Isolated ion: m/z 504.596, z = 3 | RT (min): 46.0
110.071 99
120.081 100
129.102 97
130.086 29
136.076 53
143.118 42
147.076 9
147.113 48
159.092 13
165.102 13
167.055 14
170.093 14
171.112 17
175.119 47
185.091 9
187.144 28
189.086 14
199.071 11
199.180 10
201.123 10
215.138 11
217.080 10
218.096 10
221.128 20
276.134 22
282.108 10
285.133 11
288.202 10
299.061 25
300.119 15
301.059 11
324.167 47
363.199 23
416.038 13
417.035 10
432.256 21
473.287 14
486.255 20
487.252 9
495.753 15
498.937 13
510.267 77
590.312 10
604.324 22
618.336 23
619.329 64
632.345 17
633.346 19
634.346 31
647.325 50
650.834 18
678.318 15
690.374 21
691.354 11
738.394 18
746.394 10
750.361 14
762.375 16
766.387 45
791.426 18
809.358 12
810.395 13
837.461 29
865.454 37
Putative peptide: IRDYAFVHFTSR
Match confidence: very high, 99%
Runners-up: none
Chemical formula: C70H102N20O18; Monoisotopic mass: 1510.7681 Da; Matched intensity: 41%; Protein's organism: Mus musculus
Ions assigned:
110.071 99 imm(H)
120.081 100 imm(F)
129.102 97 ?
130.086 29 ?
136.076 53 imm(Y)
143.118 42 ?
147.076 9 ?
147.113 48 ?
159.092 13 ?
165.102 13 ?
167.055 14 ?
170.093 14 ?
171.112 17 ?
175.119 47 y1
185.091 9 ?
187.144 28 ?
189.086 14 internal TS
199.071 11 ?
199.180 10 ?
201.123 10 ?
215.138 11 ?
217.080 10 ?
218.096 10 ?
221.128 20 ?
276.134 22 ?
282.108 10 ?
285.133 11 internal HF
288.202 10 ?
299.061 25 ?
300.119 15 ?
301.059 11 ?
324.167 47 y5(2+)
363.199 23 y3
416.038 13 ?
417.035 10 ?
432.256 21 ?
473.287 14 ?
486.255 20 ?
487.252 9 ?
495.753 15 ?
498.937 13 ?
510.267 77 y4
590.312 10 ?
604.324 22 ?
618.336 23 ?
619.329 64 ?
632.345 17 ?
633.346 19 ?
634.346 31 ?
647.325 50 y5
650.834 18 ?
678.318 15 ?
690.374 21 ?
691.354 11 ?
738.394 18 a6
746.394 10 y6
750.361 14 ?
762.375 16 ?
766.387 45 b6
791.426 18 ?
809.358 12 ?
810.395 13 ?
837.461 29 a7
865.454 37 b7

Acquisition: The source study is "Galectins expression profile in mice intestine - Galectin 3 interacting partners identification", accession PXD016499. Taxon: Mus musculus. The sample: strain: C57BL/6; material: jejunum enterocytes. Protease for the digest: trypsin. The experiment used HCD for fragmentation.